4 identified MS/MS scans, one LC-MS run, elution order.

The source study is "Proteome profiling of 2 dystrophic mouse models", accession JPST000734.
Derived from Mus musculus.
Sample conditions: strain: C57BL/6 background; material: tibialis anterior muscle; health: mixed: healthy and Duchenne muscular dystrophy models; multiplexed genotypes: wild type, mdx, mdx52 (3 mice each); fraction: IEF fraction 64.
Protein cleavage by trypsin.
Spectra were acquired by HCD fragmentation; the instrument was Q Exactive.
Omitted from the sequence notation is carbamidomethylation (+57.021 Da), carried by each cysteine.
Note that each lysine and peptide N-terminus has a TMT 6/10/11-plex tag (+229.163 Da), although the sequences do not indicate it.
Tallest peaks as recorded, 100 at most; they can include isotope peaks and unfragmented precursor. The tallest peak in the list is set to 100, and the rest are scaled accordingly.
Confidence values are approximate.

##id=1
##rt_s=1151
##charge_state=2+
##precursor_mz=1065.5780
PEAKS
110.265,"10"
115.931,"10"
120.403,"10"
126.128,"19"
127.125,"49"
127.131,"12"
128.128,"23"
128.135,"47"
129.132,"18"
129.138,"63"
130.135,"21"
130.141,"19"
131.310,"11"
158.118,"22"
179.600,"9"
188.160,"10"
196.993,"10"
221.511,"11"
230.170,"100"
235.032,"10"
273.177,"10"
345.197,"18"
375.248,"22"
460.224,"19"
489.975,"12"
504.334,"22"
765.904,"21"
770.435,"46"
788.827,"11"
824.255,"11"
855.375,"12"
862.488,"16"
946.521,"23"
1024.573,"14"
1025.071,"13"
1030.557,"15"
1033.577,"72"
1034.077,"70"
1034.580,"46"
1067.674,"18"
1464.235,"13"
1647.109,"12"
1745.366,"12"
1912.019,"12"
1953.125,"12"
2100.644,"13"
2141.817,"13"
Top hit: DDKEM[Oxidation]PAVHEQK - 0.90
Chemical formula: C83[13C]12H155N20[15N]3O29S; Matched intensity: 65%; Backbone bonds with an ion: 5 of 11; Taxon: Mus musculus
Fragment assignments: intact tag at 230.170 | precursor-CH4SO(2+) at 1033.577 | precursor-CH4SO(2+) M+1 at 1034.077 | reporter at 129.138 | reporter at 127.125 | reporter at 128.135 | precursor-CH4SO(2+) M+2 at 1034.580 | y4 at 770.435 | reporter at 128.128 | b4 at 946.521 | y2 at 504.334 | reporter at 130.135 | b2 at 460.224 | reporter at 126.128 | reporter at 130.141 | b1 at 345.197 | reporter at 129.132 | reporter at 127.131

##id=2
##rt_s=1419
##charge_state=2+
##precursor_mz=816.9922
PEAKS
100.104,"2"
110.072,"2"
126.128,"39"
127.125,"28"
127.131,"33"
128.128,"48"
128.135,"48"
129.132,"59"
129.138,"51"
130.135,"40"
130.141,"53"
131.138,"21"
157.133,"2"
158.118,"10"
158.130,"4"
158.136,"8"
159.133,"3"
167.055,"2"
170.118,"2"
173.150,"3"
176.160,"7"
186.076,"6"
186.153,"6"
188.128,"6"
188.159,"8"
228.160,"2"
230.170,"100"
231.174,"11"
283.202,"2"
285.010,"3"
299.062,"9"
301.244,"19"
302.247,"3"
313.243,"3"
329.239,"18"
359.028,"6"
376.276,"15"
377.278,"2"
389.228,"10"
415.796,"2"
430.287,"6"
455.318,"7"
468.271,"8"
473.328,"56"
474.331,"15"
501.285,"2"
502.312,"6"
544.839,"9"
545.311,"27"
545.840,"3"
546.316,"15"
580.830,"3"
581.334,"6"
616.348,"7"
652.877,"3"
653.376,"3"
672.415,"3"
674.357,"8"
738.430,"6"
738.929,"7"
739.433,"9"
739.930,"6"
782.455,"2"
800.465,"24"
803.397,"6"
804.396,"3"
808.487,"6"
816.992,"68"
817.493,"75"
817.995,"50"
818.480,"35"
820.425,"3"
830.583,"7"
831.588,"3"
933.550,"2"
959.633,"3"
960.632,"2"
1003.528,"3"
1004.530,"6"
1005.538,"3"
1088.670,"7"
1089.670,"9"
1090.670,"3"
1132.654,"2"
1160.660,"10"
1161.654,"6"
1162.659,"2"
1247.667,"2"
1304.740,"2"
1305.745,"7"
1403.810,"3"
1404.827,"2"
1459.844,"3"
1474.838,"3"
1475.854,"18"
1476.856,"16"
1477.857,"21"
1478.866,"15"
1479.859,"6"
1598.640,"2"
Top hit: VTDEEKPK - 0.99
Chemical formula: C64[13C]12H128N13[15N]3O22; Matched intensity: 74%; Backbone bonds with an ion: 7 of 7; Taxon: Mus musculus
Fragment assignments: intact tag at 230.170 | precursor(2+) M+1 at 817.493 | precursor(2+) at 816.992 | reporter at 129.132 | y2 at 473.328 | reporter at 130.141 | reporter at 129.138 | precursor(2+) M+2 at 817.995 | reporter at 128.135 | reporter at 128.128 | reporter at 130.135 | reporter at 126.128 | reporter at 127.131 | reporter at 127.125 | b3 at 545.311 | reporter at 131.138 | a1 at 301.244 | b1 at 329.239 | y2 M+1 at 474.331 | y1 at 376.276 | b3 M+1 at 546.316 | intact tag M+1 at 231.174 | b6 at 1160.660 | y5(2+) at 544.839 | y5 M+1 at 1089.670 | b4 at 674.357 | y5 at 1088.670 | int. EEK at 616.348 | y3 at 830.583 | y2-H2O at 455.318 | b2 at 430.287 | b5 at 803.397 | precursor-NH3(2+) at 808.487 | b6 M+1 at 1161.654 | a1 M+1 at 302.247 | b6(2+) at 580.830 | b5 M+1 at 804.396 | y3 M+1 at 831.588 | y7(2+) at 652.877 | y5 M+2 at 1090.670 | y4 at 959.633 | y7(2+) M+1 at 653.376 | y7 at 1304.740 | b6 M+2 at 1162.659 | y4 M+1 at 960.632 | y1 M+1 at 377.278

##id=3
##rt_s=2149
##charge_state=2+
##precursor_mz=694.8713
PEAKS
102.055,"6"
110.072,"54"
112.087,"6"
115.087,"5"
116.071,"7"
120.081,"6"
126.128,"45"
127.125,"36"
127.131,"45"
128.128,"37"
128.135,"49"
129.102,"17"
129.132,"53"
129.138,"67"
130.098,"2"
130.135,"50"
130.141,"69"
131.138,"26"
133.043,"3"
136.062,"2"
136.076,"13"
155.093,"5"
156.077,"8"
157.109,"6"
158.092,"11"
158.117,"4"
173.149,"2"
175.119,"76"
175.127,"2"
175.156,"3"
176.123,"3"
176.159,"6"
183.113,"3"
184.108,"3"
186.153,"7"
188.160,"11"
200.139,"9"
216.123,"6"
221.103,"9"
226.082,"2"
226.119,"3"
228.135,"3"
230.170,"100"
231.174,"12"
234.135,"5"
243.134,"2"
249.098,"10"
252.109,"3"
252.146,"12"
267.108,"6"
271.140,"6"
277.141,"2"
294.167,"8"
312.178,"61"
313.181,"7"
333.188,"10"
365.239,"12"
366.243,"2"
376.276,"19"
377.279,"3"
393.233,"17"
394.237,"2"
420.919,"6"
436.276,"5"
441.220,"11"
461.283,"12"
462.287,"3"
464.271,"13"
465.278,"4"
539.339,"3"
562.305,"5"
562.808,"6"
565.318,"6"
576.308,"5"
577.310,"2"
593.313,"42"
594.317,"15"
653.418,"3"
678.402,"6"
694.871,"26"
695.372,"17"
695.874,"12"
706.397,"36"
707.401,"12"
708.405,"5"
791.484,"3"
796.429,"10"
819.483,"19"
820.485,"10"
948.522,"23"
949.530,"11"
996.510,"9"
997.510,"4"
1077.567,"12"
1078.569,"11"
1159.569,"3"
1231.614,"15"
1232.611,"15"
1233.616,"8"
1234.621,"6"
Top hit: YAELLEEHR - 0.99
Chemical formula: C59[13C]4H98N15[15N]O19; Matched intensity: 81%; Backbone bonds with an ion: 8 of 8; Taxon: Mus musculus
Fragment assignments: intact tag at 230.170 | y1 at 175.119 | reporter at 130.141 | reporter at 129.138 | y2 at 312.178 | Imm-H at 110.072 | reporter at 129.132 | reporter at 130.135 | reporter at 128.135 | reporter at 127.131 | reporter at 126.128 | b3 at 593.313 | reporter at 128.128 | reporter at 127.125 | b4 at 706.397 | precursor(2+) at 694.871 | reporter at 131.138 | b6 at 948.522 | b5 at 819.483 | precursor(2+) M+1 at 695.372 | b1 at 393.233 | b3 M+1 at 594.317 | b2 at 464.271 | Imm-Y at 136.076 | precursor(2+) M+2 at 695.874 | intact tag M+1 at 231.174 | a1 at 365.239 | b7 at 1077.567 | b4 M+1 at 707.401 | b6 M+1 at 949.530 | b7 M+1 at 1078.569 | y1-NH3 at 158.092 | y3 at 441.220 | int. EH-H2O at 249.098 | b5 M+1 at 820.485 | y6 at 796.429 | y8 at 996.510 | y2-H2O at 294.167 | y2 M+1 at 313.181 | a3 at 565.318 | y1-H2O at 157.109 | a4 at 678.402 | int. EH at 267.108 | Imm-R-NH3 at 112.087 | Imm-E at 102.055 | a2 at 436.276 | b4 M+2 at 708.405 | y8 M+1 at 997.510 | b2 M+1 at 465.278 | a5 at 791.484 | y1 M+1 at 176.123 | int. EL at 243.134 | b1 M+1 at 394.237 | a1 M+1 at 366.243

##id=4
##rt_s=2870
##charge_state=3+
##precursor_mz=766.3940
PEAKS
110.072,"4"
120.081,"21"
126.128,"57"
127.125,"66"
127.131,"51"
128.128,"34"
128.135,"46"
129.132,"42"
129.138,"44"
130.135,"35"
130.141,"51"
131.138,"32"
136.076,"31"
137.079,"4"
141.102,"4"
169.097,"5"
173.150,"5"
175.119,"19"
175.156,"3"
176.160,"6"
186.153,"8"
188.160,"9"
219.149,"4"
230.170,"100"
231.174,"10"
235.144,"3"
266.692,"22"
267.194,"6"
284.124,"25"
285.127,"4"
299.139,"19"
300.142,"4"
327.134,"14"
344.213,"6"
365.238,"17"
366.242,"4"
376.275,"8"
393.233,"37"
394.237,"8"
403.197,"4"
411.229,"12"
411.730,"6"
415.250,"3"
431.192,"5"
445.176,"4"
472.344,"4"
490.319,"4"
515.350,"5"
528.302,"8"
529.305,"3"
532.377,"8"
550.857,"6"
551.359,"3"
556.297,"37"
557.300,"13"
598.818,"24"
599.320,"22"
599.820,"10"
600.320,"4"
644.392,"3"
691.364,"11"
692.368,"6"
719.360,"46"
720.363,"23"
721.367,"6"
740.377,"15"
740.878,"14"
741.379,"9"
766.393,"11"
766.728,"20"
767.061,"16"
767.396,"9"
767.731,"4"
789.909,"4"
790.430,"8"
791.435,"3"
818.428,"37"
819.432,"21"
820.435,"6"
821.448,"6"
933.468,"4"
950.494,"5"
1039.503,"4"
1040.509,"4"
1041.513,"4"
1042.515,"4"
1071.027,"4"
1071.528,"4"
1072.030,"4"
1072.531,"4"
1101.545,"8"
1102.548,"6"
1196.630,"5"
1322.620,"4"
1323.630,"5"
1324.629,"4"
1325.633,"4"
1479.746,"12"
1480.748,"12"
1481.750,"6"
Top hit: YYYVPADFVECEKR - 0.99
Chemical formula: C101[13C]8H159N21[15N]2O29S; Matched intensity: 90%; Backbone bonds with an ion: 9 of 13; Taxon: Mus musculus
Fragment assignments: intact tag at 230.170 | reporter at 127.125 | reporter at 126.128 | reporter at 127.131 | reporter at 130.141 | b3 at 719.360 | reporter at 128.135 | reporter at 129.138 | reporter at 129.132 | b4 at 818.428 | b2 at 556.297 | b1 at 393.233 | reporter at 130.135 | reporter at 128.128 | reporter at 131.138 | Imm-Y at 136.076 | int. PAD at 284.124 | y7(2+) at 598.818 | b3 M+1 at 720.363 | y7(2+) M+1 at 599.320 | y2(2+) at 266.692 | b4 M+1 at 819.432 | Imm-F at 120.081 | precursor(3+) M+1 at 766.728 | int. YY-CO at 299.139 | y1 at 175.119 | a1 at 365.238 | precursor(3+) M+2 at 767.061 | y10(2+) at 740.377 | int. YY at 327.134 | y10(2+) M+1 at 740.878 | b2 M+1 at 557.300 | y4(2+) at 411.229 | y10 at 1479.746 | y10 M+1 at 1480.748 | a3 at 691.364 | precursor(3+) at 766.393 | y7(2+) M+2 at 599.820 | intact tag M+1 at 231.174 | y10(2+) M+2 at 741.379 | precursor(3+) M+3 at 767.396 | a2 at 528.302 | b1 M+1 at 394.237 | b7 at 1101.545 | a4 at 790.430 | y2 at 532.377 | y10 M+2 at 1481.750 | b7 M+1 at 1102.548 | y4 at 821.448 | y4(2+) M+1 at 411.730 | b4 M+2 at 820.435 | b3 M+2 at 721.367 | a3 M+1 at 692.368 | y2(2+) M+1 at 267.194 | y5 at 950.494 | y2-NH3 at 515.350 | int. PADF at 431.192 | y7 at 1196.630 | int. PA at 169.097 | int. PA-CO at 141.102 | int. YY-CO M+1 at 300.142 | a1 M+1 at 366.242 | y11(2+) at 789.909 | int. PAD M+1 at 285.127 | Imm-Y M+1 at 137.079 | y5-NH3 at 933.468 | y7(2+) M+3 at 600.320 | y3-NH3 at 644.392 | a4 M+1 at 791.435 | a2 M+1 at 529.305